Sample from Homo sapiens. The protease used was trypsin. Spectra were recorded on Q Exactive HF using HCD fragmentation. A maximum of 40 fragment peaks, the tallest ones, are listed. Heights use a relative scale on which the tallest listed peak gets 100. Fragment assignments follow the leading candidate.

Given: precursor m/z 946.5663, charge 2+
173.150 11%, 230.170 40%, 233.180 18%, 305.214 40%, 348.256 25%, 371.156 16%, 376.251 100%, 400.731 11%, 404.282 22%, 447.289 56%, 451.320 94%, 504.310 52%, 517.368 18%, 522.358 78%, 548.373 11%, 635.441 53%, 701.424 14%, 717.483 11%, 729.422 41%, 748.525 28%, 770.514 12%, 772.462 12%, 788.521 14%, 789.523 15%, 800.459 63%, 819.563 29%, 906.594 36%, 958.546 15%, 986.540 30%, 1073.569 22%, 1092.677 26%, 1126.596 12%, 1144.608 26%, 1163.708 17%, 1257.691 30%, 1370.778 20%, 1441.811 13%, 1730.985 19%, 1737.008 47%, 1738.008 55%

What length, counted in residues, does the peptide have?
A total of 13 residues.

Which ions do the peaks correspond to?
451.32 (y1 +K[+304.2071]), 522.36 (y2 +A), 635.44 (y3 +L), 748.53 (y4 +L), 819.56 (y5 +A), 906.59 (y6 +S), 1092.68 (y7 +W), 1163.71 (y8 +A), 376.25 (b1 +[+304.2071]-A), 447.29 (b2 +A), 504.31 (b3 +G), 729.42 (b5 +PQ), 800.46 (b6 +A), 986.54 (b7 +W), 1073.57 (b8 +S), 1144.61 (b9 +A), 1257.69 (b10 +L), 1370.78 (b11 +L), 1441.81 (b12 +A), 1126.60 (b9-H2O), 348.26 (a1), 701.42 (a5), 772.46 (a6), 958.55 (a7), 305.21 (tag ion)

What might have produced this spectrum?
[+304.2071]-AAGPQAWSALLAK[+304.2071] (prob. 99%)

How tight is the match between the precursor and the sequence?
From the calculated m/z, 946.5661, an error of +0.2 ppm follows.